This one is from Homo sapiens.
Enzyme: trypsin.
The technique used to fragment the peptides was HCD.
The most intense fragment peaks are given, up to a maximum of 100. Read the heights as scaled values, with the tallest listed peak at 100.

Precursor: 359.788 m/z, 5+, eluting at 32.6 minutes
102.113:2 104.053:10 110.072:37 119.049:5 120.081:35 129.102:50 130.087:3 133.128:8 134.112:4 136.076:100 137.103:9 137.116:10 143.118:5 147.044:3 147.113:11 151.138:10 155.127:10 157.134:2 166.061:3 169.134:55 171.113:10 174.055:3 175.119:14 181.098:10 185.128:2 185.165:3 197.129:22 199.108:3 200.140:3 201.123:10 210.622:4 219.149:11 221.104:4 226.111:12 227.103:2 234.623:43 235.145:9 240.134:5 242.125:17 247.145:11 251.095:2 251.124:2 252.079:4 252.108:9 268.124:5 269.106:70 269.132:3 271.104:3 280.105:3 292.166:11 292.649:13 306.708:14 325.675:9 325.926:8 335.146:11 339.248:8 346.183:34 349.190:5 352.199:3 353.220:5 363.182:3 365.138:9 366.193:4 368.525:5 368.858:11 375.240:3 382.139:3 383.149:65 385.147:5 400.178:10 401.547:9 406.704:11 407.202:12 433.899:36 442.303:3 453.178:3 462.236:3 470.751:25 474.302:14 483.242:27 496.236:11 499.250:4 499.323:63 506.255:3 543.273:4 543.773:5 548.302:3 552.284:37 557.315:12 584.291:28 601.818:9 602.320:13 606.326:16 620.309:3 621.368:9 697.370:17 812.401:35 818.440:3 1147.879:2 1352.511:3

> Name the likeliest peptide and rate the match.
#1 MHNIPVYKDITHGNR 0.99

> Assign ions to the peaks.
- immonium Y, 136.076
- b2, 269.106
- b3, 383.149
- internal-PV-CO, 169.134
- immonium H, 110.072
- y9++, 552.284
- y11+++, 433.899
- y7, 812.401
- y3, 346.183
- y5, 584.291
- y4, 483.242
- y8++, 470.751
- internal-PV, 197.129
- y4++, 242.125
- y6, 697.370
- y1, 175.119
- y10++ isotope, 602.320
- y5++, 292.649
- y7++, 406.704
- b4, 496.236
- internal-YK, 292.166
- immonium M, 104.053
- y10+++, 401.547
- internal-HN, 252.108
- b3-H2O, 365.138
- y10++, 601.818
- y6++, 349.190
- y9-NH3++, 543.773
- y9+++, 368.525
- y9-H2O++, 543.273
- y8-NH3++, 462.236
- internal-ITH, 352.199
- b2-H2O, 251.095

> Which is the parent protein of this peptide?
Large ribosomal subunit protein mL49 (MRPL49, Q13405), residues 91 to 105.

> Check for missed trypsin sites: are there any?
Count: 1. Location: after K8.

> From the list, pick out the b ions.
b2, b3 and b4.

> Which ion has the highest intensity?
m/z 136.076 is assigned as immonium Y, that is, the immonium ion of tyrosine.